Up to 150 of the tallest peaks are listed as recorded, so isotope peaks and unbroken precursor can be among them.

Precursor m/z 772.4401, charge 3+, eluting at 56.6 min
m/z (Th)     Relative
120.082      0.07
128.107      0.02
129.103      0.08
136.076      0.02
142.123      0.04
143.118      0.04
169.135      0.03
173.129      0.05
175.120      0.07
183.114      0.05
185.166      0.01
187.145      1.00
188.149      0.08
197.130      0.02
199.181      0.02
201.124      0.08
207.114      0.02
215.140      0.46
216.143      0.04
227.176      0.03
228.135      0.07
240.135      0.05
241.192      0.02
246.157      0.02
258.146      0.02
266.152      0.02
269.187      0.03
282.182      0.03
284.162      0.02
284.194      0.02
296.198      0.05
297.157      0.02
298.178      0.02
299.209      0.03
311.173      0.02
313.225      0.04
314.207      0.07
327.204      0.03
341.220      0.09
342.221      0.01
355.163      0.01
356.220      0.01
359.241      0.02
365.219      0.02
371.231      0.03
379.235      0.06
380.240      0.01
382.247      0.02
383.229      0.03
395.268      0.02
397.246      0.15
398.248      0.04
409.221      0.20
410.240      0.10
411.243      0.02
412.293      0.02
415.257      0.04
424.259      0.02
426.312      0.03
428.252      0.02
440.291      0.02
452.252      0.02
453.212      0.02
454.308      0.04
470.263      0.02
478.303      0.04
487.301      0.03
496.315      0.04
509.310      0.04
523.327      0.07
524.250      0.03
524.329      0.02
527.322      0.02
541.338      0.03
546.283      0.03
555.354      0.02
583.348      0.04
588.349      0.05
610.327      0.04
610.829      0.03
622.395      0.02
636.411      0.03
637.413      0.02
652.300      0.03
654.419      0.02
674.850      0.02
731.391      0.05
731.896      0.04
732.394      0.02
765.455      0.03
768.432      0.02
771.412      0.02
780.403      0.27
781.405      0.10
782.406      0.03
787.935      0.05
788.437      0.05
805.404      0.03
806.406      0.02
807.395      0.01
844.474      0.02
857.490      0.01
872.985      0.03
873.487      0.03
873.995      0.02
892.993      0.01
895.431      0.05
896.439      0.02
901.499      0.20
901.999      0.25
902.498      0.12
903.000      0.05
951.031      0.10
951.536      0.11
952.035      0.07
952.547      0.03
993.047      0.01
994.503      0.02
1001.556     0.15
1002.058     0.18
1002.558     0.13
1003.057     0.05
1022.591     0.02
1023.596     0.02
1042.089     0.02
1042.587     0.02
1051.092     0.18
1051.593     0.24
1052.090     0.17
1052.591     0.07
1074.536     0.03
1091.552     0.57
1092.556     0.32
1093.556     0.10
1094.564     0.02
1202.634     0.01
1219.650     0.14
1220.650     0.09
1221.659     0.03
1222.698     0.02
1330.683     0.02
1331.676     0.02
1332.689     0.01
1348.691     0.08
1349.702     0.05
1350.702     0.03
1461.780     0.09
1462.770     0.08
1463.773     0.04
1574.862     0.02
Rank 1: TIVTVGGLILEKPVDKQDAYR - 99%
Modified residues: none | Cleavages seen: 17 of 20 | Protein match: Probable bifunctional dTTP/UTP pyrophosphatase/methyltransferase protein (ASMTL, O95671) | Taxon: Homo sapiens | Precursor neutral mass: 2314.298 Da
Fragment matches:
ion	m/z
y(1)	175.120
y(3)	409.221
y(4)	524.250
y(6)	780.403
y(7)	895.431
y(8)	994.503
y(9)	1091.552
y(9)(2+)	546.283
y(10)	1219.650
y(10)(2+)	610.327
y(11)	1348.691
y(11)(2+)	674.850
y(12)	1461.780
y(12)(2+)	731.391
y(13)	1574.862
y(13)(2+)	787.935
y(14)(2+)	844.474
y(15)(2+)	872.985
y(16)(2+)	901.499
y(17)(2+)	951.031
y(18)(2+)	1001.556
y(19)(2+)	1051.092
b(2)	215.140
b(3)	314.207
b(4)	415.257
y(9)-NH3	1074.536
y(11)-H2O	1330.683
y(18)-NH3(2+)	993.047
y(19)-H2O(2+)	1042.089
b(2)-H2O	197.130
b(3)-H2O	296.198
b(4)-H2O	397.246
b(5)-H2O	496.315
a(2)	187.145
int. VT-CO	173.129
int. VT-H2O	183.114
int. LI-CO	199.181
int. VT	201.124
int. LI	227.176
int. GGL	228.135
int. EK-H2O	240.135
int. EK	258.146
int. VGGL	327.204
int. GGLI	341.220
int. ILE	356.220
int. LEK	371.231
imm(Y)	136.076
a(2) isotope	188.149
b(2) isotope	216.143
int. GGLI isotope	342.221
b(4)-H2O isotope	398.248
y(10)(2+) isotope	610.829
y(12)(2+) isotope	731.896
y(12)(2+) 2nd isotope	732.394
y(6) isotope	781.405
y(6) 2nd isotope	782.406
y(13)(2+) isotope	788.437
y(15)(2+) isotope	873.487
y(15)(2+) 2nd isotope	873.995
y(7) isotope	896.439
y(16)(2+) isotope	901.999
y(16)(2+) 2nd isotope	902.498
y(16)(2+) 3rd isotope	903.000
y(17)(2+) isotope	951.536
y(17)(2+) 2nd isotope	952.035
y(18)(2+) isotope	1002.058
y(18)(2+) 2nd isotope	1002.558
y(18)(2+) 3rd isotope	1003.057
y(19)-H2O(2+) isotope	1042.587
y(19)(2+) isotope	1051.593
y(19)(2+) 2nd isotope	1052.090
y(19)(2+) 3rd isotope	1052.591
y(9) isotope	1092.556
y(9) 2nd isotope	1093.556
y(9) 3rd isotope	1094.564
y(10) isotope	1220.650
y(10) 2nd isotope	1221.659
y(11)-H2O isotope	1331.676
y(11)-H2O 2nd isotope	1332.689
y(11) isotope	1349.702
y(11) 2nd isotope	1350.702

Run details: The sample material stems from Homo sapiens. For these spectra the fragmentation method was HCD.